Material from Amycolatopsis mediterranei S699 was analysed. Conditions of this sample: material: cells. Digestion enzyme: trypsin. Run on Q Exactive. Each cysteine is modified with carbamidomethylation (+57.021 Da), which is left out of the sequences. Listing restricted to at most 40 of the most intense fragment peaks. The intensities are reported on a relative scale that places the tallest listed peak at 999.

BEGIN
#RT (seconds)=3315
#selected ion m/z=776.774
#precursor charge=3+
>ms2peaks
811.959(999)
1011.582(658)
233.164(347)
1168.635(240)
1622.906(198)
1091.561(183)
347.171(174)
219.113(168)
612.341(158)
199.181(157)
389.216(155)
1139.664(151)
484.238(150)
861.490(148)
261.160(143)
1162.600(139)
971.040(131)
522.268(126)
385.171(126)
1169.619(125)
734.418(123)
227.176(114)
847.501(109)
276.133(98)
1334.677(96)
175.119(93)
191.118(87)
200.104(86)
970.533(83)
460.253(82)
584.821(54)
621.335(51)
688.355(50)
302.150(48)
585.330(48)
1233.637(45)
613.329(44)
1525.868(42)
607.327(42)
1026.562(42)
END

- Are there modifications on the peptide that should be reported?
  None.

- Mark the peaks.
  175.12 = y1; 688.36 = y6; 1011.58 = y9; 1139.66 = y10; 1525.87 = y14; 1622.91 = y15; 811.96 = y15^2+; 861.49 = y16^2+; 970.53 = y18^2+; 261.16 = b2; 389.22 = b3; 460.25 = b4; 607.33 = b5; 847.50 = b16-H2O^2+; 233.16 = a2; 199.18 = int. LL-CO; 200.10 = int. QA; 227.18 = int. LL; 276.13 = int. FQ; 347.17 = int. FQA; 385.17 = int. PGTE; 484.24 = int. PGTEV; 971.04 = y18^2+ M+1

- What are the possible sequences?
  LFQAFVPGTEVKPLLAELAER (99%)
Probable second peptide in the scan: FATAADELLVAFER/2 at m/z 776.90, with 219.11 = b2; 522.27 = y4; 621.34 = y5; 734.42 = y6; 1162.60 = y10; 1233.64 = y11